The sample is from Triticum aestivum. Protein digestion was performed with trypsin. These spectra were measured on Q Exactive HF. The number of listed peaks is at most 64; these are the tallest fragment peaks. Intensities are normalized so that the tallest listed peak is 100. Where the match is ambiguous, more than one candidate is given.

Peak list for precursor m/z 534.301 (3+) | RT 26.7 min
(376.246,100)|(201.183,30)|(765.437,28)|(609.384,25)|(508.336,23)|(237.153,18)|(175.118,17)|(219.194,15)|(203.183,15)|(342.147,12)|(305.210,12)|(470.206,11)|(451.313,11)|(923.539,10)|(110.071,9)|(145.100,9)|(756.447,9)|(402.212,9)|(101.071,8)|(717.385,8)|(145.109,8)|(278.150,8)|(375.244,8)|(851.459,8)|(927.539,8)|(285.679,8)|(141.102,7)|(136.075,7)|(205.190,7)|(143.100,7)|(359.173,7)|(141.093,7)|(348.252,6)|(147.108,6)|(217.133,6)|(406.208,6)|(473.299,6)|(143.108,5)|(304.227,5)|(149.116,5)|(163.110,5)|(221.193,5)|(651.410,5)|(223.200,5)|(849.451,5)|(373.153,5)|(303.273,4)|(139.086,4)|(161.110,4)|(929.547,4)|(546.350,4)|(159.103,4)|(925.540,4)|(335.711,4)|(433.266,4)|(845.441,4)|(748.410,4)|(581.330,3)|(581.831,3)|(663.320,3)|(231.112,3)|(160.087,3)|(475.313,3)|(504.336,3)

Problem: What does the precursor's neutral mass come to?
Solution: M = (m/z − 1.00728) × 3 = 1599.881 Da.

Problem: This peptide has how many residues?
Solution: It has 9 residues.

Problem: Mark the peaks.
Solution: 451.313 y1+ +K[iTRAQ8plex], 508.336 y2+ +G, 609.384 y3+ +T, 756.447 y4+ +F, 376.246 b1+ +[iTRAQ8plex]-A, 473.299 b2+ +P, 717.385 b4+ +PM[Oxidation], 845.441 b5+ +Q, 348.252 a1+, 342.147 int. PPM[Oxidation], 373.153 int. PM[Oxidation]Q, 470.206 int. PPM[Oxidation]Q, 101.071 immonium Q, 305.210 tag ion

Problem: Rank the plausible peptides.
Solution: [iTRAQ8plex]-APPM[Oxidation]QFTGK[iTRAQ8plex] (secure, 99%)